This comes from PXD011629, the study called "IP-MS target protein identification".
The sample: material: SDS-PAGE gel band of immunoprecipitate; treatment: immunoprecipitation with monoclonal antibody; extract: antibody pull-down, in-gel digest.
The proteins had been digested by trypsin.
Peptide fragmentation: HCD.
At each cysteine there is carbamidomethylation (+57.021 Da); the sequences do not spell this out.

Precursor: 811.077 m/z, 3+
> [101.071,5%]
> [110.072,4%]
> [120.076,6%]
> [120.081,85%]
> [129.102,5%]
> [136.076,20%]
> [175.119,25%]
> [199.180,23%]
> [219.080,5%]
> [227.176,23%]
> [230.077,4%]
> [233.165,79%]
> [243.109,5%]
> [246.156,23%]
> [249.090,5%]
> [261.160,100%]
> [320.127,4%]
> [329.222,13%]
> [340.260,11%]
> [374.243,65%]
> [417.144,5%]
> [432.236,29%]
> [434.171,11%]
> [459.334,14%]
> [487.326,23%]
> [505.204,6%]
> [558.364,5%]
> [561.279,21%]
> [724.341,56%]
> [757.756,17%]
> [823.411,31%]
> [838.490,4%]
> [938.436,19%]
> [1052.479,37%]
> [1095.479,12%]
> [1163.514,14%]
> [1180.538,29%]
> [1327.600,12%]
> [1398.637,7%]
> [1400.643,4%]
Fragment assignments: 101.071 = Imm-Q | 120.081 = Imm-F | 136.076 = Imm-Y | 175.119 = y1 | 199.180 = int LI-28 | 219.080 = int M(+15.99)A | 227.176 = int LI | 230.077 = int ND | 233.165 = a2 | 243.109 = int QN | 246.156 = y2 | 249.090 = int TM(+15.99) | 261.160 = b2 | 320.127 = int TM(+15.99)A | 340.260 = int LII | 374.243 = b3 | 432.236 = y3 | 434.171 = int ANTM(+15.99) | 459.334 = a4 | 487.326 = b4 | 505.204 = int FQND | 561.279 = y4 | 724.341 = y5 | 823.411 = y6 | 938.436 = y7 | 1052.479 = y8 | 1163.514 = y9-17 | 1180.538 = y9 | 1327.600 = y10 | 1398.637 = y11
Top hit: LFLIIANTM(+15.99)AFQNDVYEWAR
Probability: 0.99
Next best: n/a
Monoisotopic mass: 2430.2042 Da; Explained intensity: 91%; Source protein: Stearoyl-CoA desaturase (SCD, O00767); Protein positions: 136-155; Measured neutral mass: 2430.209 Da